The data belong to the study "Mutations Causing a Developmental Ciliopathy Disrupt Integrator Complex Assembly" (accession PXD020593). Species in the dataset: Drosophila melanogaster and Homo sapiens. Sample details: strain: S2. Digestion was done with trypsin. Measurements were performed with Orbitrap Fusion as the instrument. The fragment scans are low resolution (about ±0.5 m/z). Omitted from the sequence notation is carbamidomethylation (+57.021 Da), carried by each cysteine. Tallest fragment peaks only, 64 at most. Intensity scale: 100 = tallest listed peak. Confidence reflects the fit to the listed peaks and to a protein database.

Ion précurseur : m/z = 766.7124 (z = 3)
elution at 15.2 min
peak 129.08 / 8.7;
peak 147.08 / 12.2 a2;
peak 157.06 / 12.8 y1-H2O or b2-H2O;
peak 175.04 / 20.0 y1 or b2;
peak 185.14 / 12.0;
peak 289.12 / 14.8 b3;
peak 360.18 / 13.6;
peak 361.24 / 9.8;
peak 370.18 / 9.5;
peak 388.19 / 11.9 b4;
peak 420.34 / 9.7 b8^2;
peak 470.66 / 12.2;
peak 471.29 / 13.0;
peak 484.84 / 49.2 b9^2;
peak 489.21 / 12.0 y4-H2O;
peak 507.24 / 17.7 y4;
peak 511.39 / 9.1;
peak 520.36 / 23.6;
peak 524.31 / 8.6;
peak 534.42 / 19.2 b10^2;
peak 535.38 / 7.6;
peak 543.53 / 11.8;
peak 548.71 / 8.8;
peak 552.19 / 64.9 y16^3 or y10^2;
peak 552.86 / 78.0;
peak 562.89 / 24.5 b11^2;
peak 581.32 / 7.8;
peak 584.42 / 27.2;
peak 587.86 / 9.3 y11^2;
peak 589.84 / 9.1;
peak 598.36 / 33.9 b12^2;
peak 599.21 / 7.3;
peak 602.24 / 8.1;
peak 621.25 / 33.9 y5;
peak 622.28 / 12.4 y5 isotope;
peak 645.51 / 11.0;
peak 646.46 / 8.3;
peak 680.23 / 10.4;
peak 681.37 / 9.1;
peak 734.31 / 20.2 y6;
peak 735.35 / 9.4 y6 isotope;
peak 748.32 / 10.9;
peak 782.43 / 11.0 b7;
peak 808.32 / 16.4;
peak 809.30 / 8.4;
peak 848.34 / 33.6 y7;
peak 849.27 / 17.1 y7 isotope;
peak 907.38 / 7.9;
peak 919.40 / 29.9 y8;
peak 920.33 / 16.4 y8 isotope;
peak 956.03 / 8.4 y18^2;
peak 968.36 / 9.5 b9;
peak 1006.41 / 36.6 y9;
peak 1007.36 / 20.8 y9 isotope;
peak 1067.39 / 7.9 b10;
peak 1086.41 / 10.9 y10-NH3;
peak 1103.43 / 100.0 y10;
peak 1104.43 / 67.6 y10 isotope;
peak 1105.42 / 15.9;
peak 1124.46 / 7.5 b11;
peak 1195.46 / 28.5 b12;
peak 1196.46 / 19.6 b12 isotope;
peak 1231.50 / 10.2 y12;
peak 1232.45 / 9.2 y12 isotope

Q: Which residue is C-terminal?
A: Arginine, written R.

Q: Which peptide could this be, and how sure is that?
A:
1. SSNVKEHGEVGAPSANLNNAFR (confidence 99%)

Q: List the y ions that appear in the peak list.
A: y4, y5, y6, y7, y8, y9, y10, y11, y12 and y18.

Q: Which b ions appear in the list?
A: b3, b4, b7, b8, b9, b10, b11 and b12.